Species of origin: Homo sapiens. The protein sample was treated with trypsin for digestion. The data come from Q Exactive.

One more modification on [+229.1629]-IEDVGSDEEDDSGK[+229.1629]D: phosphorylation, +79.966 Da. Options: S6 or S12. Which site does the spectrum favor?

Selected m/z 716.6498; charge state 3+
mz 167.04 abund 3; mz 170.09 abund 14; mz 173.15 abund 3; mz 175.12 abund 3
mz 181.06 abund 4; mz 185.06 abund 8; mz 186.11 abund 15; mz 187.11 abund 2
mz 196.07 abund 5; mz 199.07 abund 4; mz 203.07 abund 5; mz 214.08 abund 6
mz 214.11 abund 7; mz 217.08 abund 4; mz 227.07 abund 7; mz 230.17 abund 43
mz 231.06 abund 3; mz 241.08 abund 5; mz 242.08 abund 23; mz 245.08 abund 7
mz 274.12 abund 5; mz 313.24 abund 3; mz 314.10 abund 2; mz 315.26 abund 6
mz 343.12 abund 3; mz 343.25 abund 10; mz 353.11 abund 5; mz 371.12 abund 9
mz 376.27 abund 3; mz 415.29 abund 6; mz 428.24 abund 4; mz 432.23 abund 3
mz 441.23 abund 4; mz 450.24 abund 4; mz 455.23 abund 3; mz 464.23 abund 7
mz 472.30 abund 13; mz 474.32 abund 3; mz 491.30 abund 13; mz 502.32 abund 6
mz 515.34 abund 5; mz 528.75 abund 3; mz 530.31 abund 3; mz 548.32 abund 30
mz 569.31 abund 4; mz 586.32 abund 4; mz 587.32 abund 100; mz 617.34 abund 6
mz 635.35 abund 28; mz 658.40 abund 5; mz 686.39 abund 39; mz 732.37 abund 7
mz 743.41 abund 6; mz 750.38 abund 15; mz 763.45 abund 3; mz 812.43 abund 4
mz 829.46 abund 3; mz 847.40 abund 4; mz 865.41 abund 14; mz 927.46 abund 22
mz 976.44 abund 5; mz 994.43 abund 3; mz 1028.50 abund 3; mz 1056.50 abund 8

The evidence from y4 at 635.35, y5 at 750.38 and y6 at 865.41 fits S6 and not S12. S6 is the modified position, so the peptide reads [+229.1629]-IEDVGS[+79.9663]DEEDDSGK[+229.1629]D.

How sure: 0.99
Identified fragments: 491.30 [y2], 548.32 [y3], 635.35 [y4], 750.38 [y5], 865.41 [y6], 343.25 [b1], 472.30 [b2], 587.32 [b3], 686.39 [b4], 743.41 [b5], 530.31 [y3-H2O], 617.34 [y4-H2O], 732.37 [y5-H2O], 847.40 [y6-H2O], 976.44 [y7-H2O], 569.31 [b3-H2O], 812.43 [b6-H3PO4], 927.46 [b7-H3PO4], 1056.50 [b8-H3PO4], 315.26 [a1], 658.40 [a4], 185.06 [DS-H2O internal], 203.07 [DS internal], 217.08 [ED-CO internal], 227.07 [ED-H2O internal], 231.06 [DD internal], 245.08 [ED internal], 415.29 [GK[+229.1629] internal], 502.32 [SGK[+229.1629] internal], 230.17 [whole tag]